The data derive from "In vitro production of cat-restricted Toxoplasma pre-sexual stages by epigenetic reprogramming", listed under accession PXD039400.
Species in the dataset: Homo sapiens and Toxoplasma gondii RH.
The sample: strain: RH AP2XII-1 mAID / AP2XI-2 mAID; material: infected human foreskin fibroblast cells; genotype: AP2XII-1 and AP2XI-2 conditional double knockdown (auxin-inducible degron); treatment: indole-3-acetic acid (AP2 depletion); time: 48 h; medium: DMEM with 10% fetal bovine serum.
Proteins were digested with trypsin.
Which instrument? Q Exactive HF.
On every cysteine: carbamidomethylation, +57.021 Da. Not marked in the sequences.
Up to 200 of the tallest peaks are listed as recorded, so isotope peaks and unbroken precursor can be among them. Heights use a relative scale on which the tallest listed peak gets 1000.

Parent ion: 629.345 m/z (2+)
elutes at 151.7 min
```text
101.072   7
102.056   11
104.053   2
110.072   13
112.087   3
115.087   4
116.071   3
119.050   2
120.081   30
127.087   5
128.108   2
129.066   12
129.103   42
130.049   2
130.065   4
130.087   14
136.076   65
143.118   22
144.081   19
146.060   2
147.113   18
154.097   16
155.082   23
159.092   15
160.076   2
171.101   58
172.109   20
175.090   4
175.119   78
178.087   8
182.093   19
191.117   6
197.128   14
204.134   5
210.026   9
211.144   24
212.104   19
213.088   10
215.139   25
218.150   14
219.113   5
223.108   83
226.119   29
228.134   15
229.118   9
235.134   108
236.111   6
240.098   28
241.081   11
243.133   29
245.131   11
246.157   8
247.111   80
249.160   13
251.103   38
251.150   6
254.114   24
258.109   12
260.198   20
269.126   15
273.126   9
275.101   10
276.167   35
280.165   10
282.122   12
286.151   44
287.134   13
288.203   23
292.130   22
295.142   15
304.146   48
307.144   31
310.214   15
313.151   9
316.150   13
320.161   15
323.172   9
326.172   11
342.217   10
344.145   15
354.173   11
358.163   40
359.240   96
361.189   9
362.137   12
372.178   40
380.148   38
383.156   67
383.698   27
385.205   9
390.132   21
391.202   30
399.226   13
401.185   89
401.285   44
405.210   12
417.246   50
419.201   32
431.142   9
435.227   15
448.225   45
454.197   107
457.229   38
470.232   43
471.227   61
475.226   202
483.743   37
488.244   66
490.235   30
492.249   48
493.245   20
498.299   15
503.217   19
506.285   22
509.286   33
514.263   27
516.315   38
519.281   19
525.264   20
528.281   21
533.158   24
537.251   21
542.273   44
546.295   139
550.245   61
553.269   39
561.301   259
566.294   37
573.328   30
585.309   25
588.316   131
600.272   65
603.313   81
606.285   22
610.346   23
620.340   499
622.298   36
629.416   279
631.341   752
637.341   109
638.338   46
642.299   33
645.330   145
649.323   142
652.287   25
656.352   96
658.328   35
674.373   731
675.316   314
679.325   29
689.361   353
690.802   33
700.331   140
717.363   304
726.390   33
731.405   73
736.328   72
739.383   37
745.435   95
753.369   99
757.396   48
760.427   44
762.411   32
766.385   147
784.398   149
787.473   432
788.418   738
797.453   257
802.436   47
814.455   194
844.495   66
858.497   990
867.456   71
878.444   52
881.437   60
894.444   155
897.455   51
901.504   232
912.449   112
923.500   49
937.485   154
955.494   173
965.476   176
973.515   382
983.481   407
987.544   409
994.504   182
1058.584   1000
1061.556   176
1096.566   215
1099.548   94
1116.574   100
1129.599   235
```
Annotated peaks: y1 +R = 175.119 | y2 +A = 246.157 | y3 +L = 359.240 | y5 +SD = 561.301 | y6 +L = 674.373 | y7 +L = 787.473 | y8 +A = 858.497 | y9 +E = 987.544 | y10 +A = 1058.584 | y11 +A = 1129.599 | b5 = 471.227 | y3-NH3 = 342.217 | b2-H2O = 182.093 | b3-NH3 = 254.114 | b4-NH3 = 383.156 | b5-NH3 = 454.197 | b6-H2O = 566.294 | b9-H2O = 881.437 | b10-H2O = 994.504 | a1 = 101.072 | a2 = 172.109 | p-H2O^2+ = 620.340 | internal LSD = 316.150 | internal AEAL = 385.205 | E immonium = 102.056 | R-NH3 immonium = 112.087
Possible sequences: {"QAAEALLSDLAR": "firm"}
PTMs: none
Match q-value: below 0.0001
Source protein: Uncharacterized protein (BN1205_035210, V5B4Q4)
Measured neutral mass: 1256.675 Da
Residues whose order the peaks leave open: S8-D9
Another precursor seems to contribute: KTMEINPTNPIMEELK, charge 3, m/z 629.99; its peaks: y1 = 147.113 | y2 = 260.198 | b3 = 361.189 | b4 = 490.235 | b5 = 603.313 | y5 = 649.323 | b6 = 717.363 | y6 = 762.411